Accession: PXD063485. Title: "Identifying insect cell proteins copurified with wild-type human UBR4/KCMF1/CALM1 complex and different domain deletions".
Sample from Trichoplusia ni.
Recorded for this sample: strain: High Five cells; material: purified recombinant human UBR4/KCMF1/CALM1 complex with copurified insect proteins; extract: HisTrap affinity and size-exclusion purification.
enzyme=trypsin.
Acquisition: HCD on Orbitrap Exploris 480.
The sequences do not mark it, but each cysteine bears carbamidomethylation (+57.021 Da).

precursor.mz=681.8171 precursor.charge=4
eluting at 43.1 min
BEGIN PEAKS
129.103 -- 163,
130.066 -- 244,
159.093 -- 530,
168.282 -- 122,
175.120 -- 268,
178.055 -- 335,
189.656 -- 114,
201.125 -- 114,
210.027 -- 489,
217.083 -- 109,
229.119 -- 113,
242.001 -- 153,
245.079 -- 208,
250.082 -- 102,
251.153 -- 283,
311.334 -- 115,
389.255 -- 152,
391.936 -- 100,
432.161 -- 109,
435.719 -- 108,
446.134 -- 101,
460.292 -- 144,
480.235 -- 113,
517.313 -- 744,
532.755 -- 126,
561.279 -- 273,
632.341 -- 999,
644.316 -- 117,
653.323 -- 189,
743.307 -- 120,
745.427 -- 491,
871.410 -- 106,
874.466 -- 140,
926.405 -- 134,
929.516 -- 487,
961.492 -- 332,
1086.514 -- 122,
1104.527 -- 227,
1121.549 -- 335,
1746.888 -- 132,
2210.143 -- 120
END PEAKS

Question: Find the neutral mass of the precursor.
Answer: In daltons, 2723.239, from (m/z − 1.00728) × 4.

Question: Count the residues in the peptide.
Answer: It contains 23 residues.

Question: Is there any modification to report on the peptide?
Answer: Modifications to report: none.

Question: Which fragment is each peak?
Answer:
| m/z | ion |
|---|---|
| 175.120 | y(1) |
| 389.255 | y(3) |
| 460.292 | y(4) |
| 517.313 | y(5) |
| 632.341 | y(6) |
| 745.427 | y(7) |
| 874.466 | y(8) |
| 1104.527 | y(10) |
| 251.153 | b(2) |
| 1121.549 | b(9) |
| 561.279 | b(9) 2+ |
| 653.323 | b(11) 2+ |
| 1086.514 | y(10)-H2O |
| 644.316 | b(11)-H2O 2+ |
| 201.125 | int DL-CO |
| 217.083 | int ED-CO |
| 229.119 | int DL |
| 245.079 | int ED |
| 743.307 | int PQCDLE |
| 159.093 | imm(W) |

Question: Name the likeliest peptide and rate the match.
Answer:
1) LHKPQCDLEPSWEDDELDGATIR | 99%

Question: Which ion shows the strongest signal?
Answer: m/z 632.341 is y(6): the last 6 residues (DGATIR), charge 1+.

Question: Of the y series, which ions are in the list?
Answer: y1, y3, y4, y5, y6, y7, y8 and y10.

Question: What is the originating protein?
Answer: EIF-2-alpha kinase activator GCN1 (LOC113504678, A0A7E5WRW0), residues 993 to 1015.